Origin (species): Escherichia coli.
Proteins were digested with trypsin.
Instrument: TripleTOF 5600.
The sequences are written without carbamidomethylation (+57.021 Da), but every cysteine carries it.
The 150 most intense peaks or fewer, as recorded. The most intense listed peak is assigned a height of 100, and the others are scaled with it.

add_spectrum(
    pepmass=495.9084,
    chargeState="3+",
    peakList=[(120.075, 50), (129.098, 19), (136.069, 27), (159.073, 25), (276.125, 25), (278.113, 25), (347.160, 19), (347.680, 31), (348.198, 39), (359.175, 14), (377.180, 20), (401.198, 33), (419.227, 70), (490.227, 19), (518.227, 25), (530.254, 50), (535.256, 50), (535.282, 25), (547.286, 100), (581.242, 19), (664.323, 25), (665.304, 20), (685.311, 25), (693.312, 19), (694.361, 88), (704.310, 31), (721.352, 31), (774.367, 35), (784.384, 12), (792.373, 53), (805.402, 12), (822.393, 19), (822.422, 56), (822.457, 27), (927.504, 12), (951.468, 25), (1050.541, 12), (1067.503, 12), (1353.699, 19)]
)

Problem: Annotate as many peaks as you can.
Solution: 419.23 -> y4 | 547.29 -> y5 | 694.36 -> y6 | 347.68 -> y6 2+ | 822.42 -> y8 | 951.47 -> y9 | 1050.54 -> y10 | 664.32 -> y12 2+ | 159.07 -> b2 | 535.26 -> b5 | 792.37 -> b8 | 1067.50 -> b10 | 530.25 -> y5-NH3 | 805.40 -> y8-NH3 | 518.23 -> b5-NH3 | 490.23 -> p-NH3 3+

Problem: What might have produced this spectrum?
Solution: ASYNVEGAFQASNK
Confidence: 0.99
Alternatives: none found

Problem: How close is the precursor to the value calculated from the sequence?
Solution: The theoretical value, m/z 495.9038, yields a relative error of +9.3 ppm.

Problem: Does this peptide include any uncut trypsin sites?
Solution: None present.

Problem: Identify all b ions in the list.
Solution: b2, b5, b8 and b10.

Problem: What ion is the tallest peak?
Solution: At m/z 547.286 the ion is y5, which denotes the last 5 residues (QASNK), charge 1+.